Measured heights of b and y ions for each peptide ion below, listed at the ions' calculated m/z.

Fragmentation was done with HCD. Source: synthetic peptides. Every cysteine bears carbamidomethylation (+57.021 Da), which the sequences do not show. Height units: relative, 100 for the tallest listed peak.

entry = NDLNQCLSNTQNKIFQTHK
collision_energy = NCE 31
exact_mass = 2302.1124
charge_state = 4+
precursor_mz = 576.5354
147.113	19 = y1
230.077	28 = b2
284.172	6 = y2
343.161	10 = b3
385.219	6 = y3
457.204	4 = b4
508.288	6 = y8^2+
513.278	8 = y4
585.263	4 = b5
622.841	21 = y10^2+
660.346	20 = y5
679.862	31 = y11^2+
723.378	100 = y12^2+
745.293	9 = b6
773.430	8 = y6
779.920	38 = y13^2+
859.936	24 = y14^2+
1015.568	6 = y8
//

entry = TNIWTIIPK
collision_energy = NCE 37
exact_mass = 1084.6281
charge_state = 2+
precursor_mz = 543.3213
147.113	12 = y1
216.098	91 = b2
244.166	100 = y2
329.182	8 = b3
357.250	15 = y3
470.334	4 = y4
515.261	2 = b4
571.381	15 = y5
616.309	1 = b5
729.393	1 = b6
757.461	19 = y6
870.545	5 = y7
//

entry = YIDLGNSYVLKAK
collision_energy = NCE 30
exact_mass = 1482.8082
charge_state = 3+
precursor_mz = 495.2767
147.113	23 = y1
218.150	38 = y2
277.155	37 = b2
279.702	4 = y5^2+
346.245	33 = y3
361.234	3 = y6^2+
392.182	28 = b3
404.750	7 = y7^2+
459.329	54 = y4
461.771	9 = y8^2+
490.282	48 = y9^2+
505.266	2 = b4
546.824	43 = y10^2+
558.397	57 = y5
562.287	4 = b5
604.338	100 = y11^2+
660.880	21 = y12^2+
676.330	3 = b6
721.461	29 = y6
763.362	6 = b7
808.493	29 = y7
922.536	14 = y8
926.425	1 = b8
979.557	52 = y9
1092.641	5 = y10
1207.668	3 = y11
//

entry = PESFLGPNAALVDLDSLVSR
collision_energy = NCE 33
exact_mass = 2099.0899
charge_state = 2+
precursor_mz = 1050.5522
175.119	21 = y1
227.103	51 = b2
262.151	14 = y2
314.135	64 = b3
361.219	6 = y3
461.203	45 = b4
561.336	46 = y5
574.287	12 = b5
631.309	9 = b6
676.362	14 = y6
789.446	42 = y7
904.473	36 = y8
913.441	11 = b9
1003.542	40 = y9
1116.626	37 = y10
1187.663	43 = y11
1258.700	14 = y12
1372.743	13 = y13
1469.796	71 = y14
1526.817	100 = y15
1639.901	30 = y16
1786.970	7 = y17
//

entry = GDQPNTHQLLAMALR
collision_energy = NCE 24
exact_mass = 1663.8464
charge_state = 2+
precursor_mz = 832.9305
175.119	14 = y1
359.240	4 = y3
490.281	5 = y4
561.318	8 = y5
682.877	100 = y12^2+
746.906	92 = y13^2+
787.486	5 = y7
804.420	6 = y14^2+
878.375	5 = b8
915.544	19 = y8
991.459	5 = b9
1052.603	15 = y9
1104.543	6 = b10
1175.580	7 = b11
1364.747	7 = y12
//

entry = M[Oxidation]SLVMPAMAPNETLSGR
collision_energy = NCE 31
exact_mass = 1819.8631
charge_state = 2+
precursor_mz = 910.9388
175.119	19 = y1
235.075	25 = b2
319.172	3 = y3
348.159	37 = b3
447.227	21 = b4
533.304	5 = y5
578.268	4 = b5
622.309	8 = y12^2+
776.390	6 = y7
873.442	21 = y8
944.480	11 = y9
1075.520	6 = y10
1243.610	100 = y12
1374.650	24 = y13
1473.719	8 = y14
//

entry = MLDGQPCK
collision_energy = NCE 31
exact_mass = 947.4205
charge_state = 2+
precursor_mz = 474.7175
147.113	3 = y1
245.132	18 = b2
307.143	6 = y2
360.159	5 = b3
404.196	89 = y3
409.197	2 = y7^2+
417.180	1 = b4
532.255	1 = y4
545.239	1 = b5
589.276	28 = y5
704.303	100 = y6
817.387	38 = y7
//

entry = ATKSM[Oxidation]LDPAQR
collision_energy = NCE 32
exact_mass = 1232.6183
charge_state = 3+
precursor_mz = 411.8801
173.092	6 = b2
175.119	17 = y1
236.137	19 = y4^2+
268.131	6 = b5^2+
301.187	1 = b3
303.178	7 = y2
324.673	1 = b6^2+
350.193	3 = y6^2+
374.215	19 = y3
388.219	2 = b4
471.267	100 = y4
531.274	2 = y9^2+
535.254	12 = b5
581.798	1 = y10^2+
586.294	3 = y5
648.339	3 = b6
699.378	3 = y6
763.365	1 = b7
846.414	1 = y7
933.446	2 = y8
//

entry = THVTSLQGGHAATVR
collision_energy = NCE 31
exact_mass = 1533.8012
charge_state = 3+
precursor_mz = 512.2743
175.119	20 = y1
239.114	100 = b2
327.688	13 = y6^2+
338.182	29 = b3
356.198	5 = y7^2+
384.709	9 = y8^2+
439.230	6 = b4
441.227	6 = b9^2+
446.272	12 = y4
448.738	14 = y9^2+
505.281	17 = y10^2+
509.757	8 = b10^2+
517.309	29 = y5
526.262	5 = b5
548.797	30 = y11^2+
599.320	72 = y12^2+
648.855	88 = y13^2+
654.368	8 = y6
711.390	12 = y7
768.411	43 = y8
881.448	6 = b9
896.470	18 = y9
//